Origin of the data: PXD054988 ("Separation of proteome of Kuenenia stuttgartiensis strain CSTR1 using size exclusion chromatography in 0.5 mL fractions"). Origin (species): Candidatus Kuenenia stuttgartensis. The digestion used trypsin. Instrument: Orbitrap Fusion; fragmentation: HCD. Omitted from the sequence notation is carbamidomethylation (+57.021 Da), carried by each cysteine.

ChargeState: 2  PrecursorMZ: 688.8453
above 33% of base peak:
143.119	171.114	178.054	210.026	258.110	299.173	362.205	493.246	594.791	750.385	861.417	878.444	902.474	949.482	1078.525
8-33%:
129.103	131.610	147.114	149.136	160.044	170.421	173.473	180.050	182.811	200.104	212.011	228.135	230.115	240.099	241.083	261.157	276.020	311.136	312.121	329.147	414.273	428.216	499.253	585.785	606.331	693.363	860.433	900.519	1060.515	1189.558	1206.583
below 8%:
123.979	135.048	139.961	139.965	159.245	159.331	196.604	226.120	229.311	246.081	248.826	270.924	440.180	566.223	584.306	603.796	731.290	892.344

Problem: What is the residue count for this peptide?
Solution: It has 13 residues.

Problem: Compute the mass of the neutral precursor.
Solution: First m/z − 1.00728, then × 2: 1375.676 Da.

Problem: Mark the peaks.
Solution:
| m/z | ion |
|---|---|
| 147.114 | y1 |
| 261.157 | y2 |
| 362.205 | y3 |
| 493.246 | y4 |
| 606.331 | y5 |
| 693.363 | y6 |
| 750.385 | y7 |
| 878.444 | y8 |
| 949.482 | y9 |
| 1078.525 | y10 |
| 1206.583 | y11 |
| 603.796 | y11++ |
| 171.114 | b2 |
| 299.173 | b3 |
| 428.216 | b4 |
| 499.253 | b5 |
| 129.103 | y1-H2O |
| 860.433 | y8-H2O |
| 861.417 | y8-NH3 |
| 1060.515 | y10-H2O |
| 1189.558 | y11-NH3 |
| 594.791 | y11-H2O++ |
| 143.119 | a2 |
| 200.104 | int AQ |
| 228.135 | int VQ |
| 230.115 | int QE-CO |
| 240.099 | int QE-H2O |
| 258.110 | int QE |
| 311.136 | int QEA-H2O |
| 329.147 | int QEA |

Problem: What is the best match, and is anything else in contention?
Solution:
1. AVQEAQGSLMTNK 99%

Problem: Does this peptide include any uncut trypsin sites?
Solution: None were missed.

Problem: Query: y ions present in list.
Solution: y1, y2, y3, y4, y5, y6, y7, y8, y9, y10 and y11.

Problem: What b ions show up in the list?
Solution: b2, b3, b4 and b5.